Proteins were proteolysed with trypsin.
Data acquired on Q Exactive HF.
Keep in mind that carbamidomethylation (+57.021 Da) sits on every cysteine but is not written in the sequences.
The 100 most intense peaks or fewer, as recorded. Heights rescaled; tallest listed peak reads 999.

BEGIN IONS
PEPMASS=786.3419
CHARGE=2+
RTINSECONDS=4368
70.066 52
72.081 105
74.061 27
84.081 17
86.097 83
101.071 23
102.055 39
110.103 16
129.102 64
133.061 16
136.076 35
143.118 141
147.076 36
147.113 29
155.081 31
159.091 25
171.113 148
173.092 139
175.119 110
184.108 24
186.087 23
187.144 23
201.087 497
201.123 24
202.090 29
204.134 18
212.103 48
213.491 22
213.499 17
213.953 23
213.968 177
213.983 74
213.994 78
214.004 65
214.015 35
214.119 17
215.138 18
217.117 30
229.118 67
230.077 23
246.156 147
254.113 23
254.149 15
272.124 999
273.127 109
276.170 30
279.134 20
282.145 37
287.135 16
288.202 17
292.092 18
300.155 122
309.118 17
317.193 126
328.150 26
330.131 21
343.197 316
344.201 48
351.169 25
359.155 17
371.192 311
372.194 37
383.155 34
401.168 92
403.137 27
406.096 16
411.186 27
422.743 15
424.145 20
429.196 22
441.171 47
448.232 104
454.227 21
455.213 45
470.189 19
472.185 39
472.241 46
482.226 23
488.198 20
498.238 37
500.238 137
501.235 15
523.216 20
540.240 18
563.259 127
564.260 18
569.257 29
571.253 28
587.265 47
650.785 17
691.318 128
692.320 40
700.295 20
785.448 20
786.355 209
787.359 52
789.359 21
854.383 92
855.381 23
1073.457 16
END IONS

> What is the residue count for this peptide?
Peptide length = 14 residues.

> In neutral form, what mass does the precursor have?
A neutral mass of 1570.669 Da follows from (m/z − 1.00728) × 2.

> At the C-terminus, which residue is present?
Arginine (R).

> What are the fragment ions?
175.119	y1
246.156	y2
317.193	y3
448.232	y4
563.259	y5
691.318	y6
854.383	y7
650.785	y11(2+)
201.087	b2
272.124	b3
371.192	b4
500.238	b5
587.265	b6
254.113	b3-18
482.226	b5-18
569.257	b6-18
700.295	b7-18
173.092	a2
343.197	a4
472.241	a5
143.118	internal-AV-28
171.113	internal-AV
201.123	internal-VE-28
229.118	internal-VE
282.145	internal-EAV-18
300.155	internal-EAV
429.196	internal-EAVE
72.081	imm. V
101.071	imm. Q
102.055	imm. E
136.076	imm. Y
202.090	b2 iso1
273.127	b3 iso1
344.201	a4 iso1
372.194	b4 iso1
564.260	y5 iso1
692.320	y6 iso1
855.381	y7 iso1

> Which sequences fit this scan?
AEAVESMYQDMAAR
Probability correct: 99%

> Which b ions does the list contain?
b2, b3, b4, b5 and b6.

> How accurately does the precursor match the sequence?
The theoretical m/z is 786.3451, which gives an error of -4.0 ppm.

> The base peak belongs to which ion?
The peak at m/z 272.124 comes from b3, that is, the first 3 residues (AEA), charge 1+.

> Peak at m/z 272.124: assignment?
That's b3 at m/z 272.124, in other words the first 3 residues (AEA), charge 1+.